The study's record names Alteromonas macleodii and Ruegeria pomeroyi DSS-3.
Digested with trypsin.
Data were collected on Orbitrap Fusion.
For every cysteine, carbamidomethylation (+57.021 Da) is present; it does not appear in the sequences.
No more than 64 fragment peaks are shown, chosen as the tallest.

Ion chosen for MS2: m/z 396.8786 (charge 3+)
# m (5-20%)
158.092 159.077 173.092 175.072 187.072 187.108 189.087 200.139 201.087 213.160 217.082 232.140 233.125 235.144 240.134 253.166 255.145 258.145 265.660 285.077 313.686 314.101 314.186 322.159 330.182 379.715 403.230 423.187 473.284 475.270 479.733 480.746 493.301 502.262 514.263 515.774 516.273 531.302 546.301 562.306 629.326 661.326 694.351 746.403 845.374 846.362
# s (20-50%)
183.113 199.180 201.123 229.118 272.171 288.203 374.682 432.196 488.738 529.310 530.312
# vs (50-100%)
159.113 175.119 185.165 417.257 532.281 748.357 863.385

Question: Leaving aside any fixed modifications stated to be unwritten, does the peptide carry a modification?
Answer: None to report.

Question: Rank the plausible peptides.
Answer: VIIDSEDGKGR
Probability: 99%

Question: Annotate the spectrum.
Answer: y1-17 at 158.092 | y1 at 175.119 | a2 at 185.165 | internal-SE-28 at 189.087 | internal-ID-28 at 201.123 | b2 at 213.160 | internal-SE at 217.082 | internal-ID at 229.118 | y2 at 232.140 | y6-18(2+) at 322.159 | y7(2+) at 374.682 | y4 at 417.257 | y8-18(2+) at 423.187 | y8(2+) at 432.196 | y9-18(2+) at 479.733 | y9(2+) at 488.738 | y5 at 532.281 | y6 at 661.326 | y7 at 748.357 | y8-18 at 845.374 | y8-17 at 846.362 | y8 at 863.385